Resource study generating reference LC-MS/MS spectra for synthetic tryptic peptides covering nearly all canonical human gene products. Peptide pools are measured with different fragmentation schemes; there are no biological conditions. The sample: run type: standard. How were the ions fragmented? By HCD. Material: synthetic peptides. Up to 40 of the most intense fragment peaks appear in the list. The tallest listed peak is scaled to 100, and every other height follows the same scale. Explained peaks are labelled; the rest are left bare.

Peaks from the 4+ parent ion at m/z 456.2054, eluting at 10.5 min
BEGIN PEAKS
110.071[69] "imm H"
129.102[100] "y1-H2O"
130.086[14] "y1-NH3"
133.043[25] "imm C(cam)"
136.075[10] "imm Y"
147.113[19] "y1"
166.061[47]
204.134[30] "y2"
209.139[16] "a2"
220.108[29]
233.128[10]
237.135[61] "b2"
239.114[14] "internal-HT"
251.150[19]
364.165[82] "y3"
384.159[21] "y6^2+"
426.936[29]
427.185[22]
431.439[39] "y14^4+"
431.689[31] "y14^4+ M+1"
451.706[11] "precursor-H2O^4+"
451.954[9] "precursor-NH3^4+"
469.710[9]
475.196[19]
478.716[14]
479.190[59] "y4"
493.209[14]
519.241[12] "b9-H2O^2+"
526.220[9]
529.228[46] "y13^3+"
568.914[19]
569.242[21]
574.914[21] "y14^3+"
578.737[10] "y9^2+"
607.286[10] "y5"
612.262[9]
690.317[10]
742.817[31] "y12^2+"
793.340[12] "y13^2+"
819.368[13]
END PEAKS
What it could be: {"VHTGDRPYEC[Carbamidomethyl]KDC[Carbamidomethyl]GK": "very strong, 99%"}
Modifications: carbamidomethylation on C10 and carbamidomethylation on C13
Mass error: -0.5 ppm
Explained intensity: 72%
Backbone bonds with an ion: 10 of 14